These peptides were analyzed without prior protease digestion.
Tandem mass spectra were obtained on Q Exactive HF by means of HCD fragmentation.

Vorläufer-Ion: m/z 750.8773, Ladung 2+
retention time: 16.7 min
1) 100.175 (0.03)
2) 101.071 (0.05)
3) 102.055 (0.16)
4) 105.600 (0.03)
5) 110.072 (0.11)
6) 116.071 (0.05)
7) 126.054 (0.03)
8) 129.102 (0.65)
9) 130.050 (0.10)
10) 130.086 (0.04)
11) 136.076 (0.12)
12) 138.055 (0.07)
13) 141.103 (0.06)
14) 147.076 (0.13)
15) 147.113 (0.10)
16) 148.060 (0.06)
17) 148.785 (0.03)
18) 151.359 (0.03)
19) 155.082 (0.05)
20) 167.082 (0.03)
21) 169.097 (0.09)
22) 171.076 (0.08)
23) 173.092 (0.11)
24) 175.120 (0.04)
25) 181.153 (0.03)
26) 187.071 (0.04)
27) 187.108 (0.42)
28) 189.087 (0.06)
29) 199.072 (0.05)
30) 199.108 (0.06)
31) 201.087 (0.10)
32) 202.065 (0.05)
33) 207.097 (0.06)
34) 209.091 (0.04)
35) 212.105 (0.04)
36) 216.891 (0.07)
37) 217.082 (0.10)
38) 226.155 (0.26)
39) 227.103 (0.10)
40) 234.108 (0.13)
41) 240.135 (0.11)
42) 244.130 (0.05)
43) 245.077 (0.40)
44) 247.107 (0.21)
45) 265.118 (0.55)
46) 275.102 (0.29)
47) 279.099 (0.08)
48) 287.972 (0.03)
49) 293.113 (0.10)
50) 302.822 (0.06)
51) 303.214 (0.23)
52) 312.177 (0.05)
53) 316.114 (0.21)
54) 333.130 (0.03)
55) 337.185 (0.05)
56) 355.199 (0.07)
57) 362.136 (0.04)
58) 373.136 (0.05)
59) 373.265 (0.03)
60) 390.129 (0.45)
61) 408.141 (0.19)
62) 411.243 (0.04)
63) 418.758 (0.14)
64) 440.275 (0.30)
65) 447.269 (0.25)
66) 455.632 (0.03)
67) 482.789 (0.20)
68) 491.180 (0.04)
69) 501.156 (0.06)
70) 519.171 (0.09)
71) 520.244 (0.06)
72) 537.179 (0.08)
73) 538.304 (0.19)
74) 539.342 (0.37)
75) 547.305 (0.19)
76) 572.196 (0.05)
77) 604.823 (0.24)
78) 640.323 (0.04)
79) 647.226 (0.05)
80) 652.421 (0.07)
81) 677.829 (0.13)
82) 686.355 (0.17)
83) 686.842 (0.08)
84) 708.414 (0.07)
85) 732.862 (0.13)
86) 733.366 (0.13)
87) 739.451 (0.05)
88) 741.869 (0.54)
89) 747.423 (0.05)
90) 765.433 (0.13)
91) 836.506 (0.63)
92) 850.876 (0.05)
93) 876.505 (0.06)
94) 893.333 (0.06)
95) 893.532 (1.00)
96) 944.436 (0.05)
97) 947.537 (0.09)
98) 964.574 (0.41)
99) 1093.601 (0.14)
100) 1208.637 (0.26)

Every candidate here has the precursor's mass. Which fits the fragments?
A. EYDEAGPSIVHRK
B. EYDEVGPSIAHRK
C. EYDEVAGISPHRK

Option A. b and y ion matches: 21 for A, 14 for B and 14 for C.

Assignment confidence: 99%
Peaks accounted for:
147.11,y(1) +K
303.21,y(2) +R
440.28,y(3) +H
539.34,y(4) +V
652.42,y(5) +I
739.45,y(6) +S
836.51,y(7) +P
418.76,y(7)++
893.53,y(8) +G
447.27,y(8)++
964.57,y(9) +A
482.79,y(9)++
1093.60,y(10) +E
547.31,y(10)++
1208.64,y(11) +D
604.82,y(11)++
686.36,y(12)++ +Y
293.11,b(2) +EY
408.14,b(3) +D
537.18,b(4) +E
677.83,b(12)++
129.10,y(1)-H2O
130.09,y(1)-NH3
876.51,y(8)-NH3
947.54,y(9)-NH3
538.30,y(10)-H2O++
275.10,b(2)-H2O
390.13,b(3)-H2O
519.17,b(4)-H2O
647.23,b(6)-H2O
102.06,a(1)
265.12,a(2)
741.87,precursor-H2O++
155.08,internal GP
173.09,internal EA-CO
201.09,internal EA
217.08,internal DE-CO
245.08,internal DE
279.10,internal YD
316.11,internal DEA
355.20,internal GPSI
373.14,internal DEAG
110.07,imm H
136.08,imm Y